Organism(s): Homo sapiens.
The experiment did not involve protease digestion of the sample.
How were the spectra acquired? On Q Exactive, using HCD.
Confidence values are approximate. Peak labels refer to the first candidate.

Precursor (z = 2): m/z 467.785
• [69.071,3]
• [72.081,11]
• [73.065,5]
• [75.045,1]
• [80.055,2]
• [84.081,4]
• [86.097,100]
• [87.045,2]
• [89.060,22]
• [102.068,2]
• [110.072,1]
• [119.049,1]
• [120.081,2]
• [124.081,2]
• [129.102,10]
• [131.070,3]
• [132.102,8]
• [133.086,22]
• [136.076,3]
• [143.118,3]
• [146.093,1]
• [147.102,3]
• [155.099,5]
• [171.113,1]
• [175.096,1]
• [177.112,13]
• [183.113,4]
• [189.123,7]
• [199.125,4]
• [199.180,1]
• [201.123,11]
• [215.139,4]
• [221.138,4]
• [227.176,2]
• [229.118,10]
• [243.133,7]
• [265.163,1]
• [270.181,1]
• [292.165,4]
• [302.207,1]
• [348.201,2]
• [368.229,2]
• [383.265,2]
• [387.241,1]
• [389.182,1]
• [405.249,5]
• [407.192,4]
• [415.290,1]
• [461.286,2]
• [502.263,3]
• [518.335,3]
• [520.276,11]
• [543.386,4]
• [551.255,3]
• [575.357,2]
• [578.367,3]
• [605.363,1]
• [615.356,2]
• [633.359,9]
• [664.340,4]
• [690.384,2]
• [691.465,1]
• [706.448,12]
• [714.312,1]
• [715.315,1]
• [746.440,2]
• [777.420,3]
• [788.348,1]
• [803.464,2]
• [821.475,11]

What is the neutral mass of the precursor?
933.555 Da. Working: subtract the proton mass 1.00728 from the m/z, then multiply by 2.

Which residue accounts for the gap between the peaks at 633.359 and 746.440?
That is a gap of 113.081, so it matches leucine or isoleucine (L/I) (residue mass 113.084).

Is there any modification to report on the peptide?
No, none to report.

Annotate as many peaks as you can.
imm K-NH3 84.081
imm L/I 86.097
y1 132.102
imm Y 136.076
y2-H2O 171.113
y2 189.123
internal-IL-CO 199.180
a2 201.123
internal-IL 227.176
b2 229.118
internal-YK 292.165
y3 302.207
internal-YKI 405.249
internal-DYK 407.192
y4 415.290
b4-H2O 502.263
internal-YKIL 518.335
b4 520.276
y5 543.386
a5 605.363
b5 633.359
y6 706.448
b6 746.440
b7 803.464
y7 821.475

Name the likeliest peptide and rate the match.
IDYKILGL
ID confidence: confident, 99%

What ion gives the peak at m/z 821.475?
m/z 821.475 is y7: the last 7 residues (DYKILGL), charge 1+.

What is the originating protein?
Neutrophil cytosol factor 2 (NCF2, P19878), residues 107 to 114.